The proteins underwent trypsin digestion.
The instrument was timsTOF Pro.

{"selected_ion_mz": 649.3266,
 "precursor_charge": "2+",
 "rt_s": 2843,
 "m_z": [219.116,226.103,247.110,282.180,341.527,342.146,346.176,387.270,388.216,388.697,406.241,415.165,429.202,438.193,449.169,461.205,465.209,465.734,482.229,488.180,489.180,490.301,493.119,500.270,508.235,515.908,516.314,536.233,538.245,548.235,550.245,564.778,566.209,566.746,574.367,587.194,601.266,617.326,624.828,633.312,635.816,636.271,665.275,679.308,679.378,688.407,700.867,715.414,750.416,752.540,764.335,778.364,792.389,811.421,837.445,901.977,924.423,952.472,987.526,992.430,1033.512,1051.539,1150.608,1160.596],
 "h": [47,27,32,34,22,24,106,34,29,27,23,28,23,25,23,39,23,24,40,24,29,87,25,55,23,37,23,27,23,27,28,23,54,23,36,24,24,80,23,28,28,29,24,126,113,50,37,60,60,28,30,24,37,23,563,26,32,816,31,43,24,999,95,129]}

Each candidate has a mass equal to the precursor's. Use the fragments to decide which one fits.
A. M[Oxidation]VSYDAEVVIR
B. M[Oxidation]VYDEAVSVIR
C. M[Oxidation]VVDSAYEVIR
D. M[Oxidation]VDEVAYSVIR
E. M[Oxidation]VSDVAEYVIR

C
A count of matched b and y ions gives 4 for A, 4 for B, 12 for C, 4 for D and 8 for E.

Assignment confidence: 0.99
Peak annotations: 1051.54 is y9 | 952.47 is y8 | 837.45 is y7 | 679.38 is y5 | 346.18 is b3 | 1150.61 is y10 | 617.33 is precursor-CH4SO^2 | 750.42 is y6 | 219.12 is a2 | 992.43 is b9-H2O | 461.21 is b4 | 282.18 is b3-CH4SO | 387.27 is y3 | 247.11 is b2 | 764.34 is b7-H2O | 548.24 is b5 | 601.27 is b6-H2O | 516.31 is y4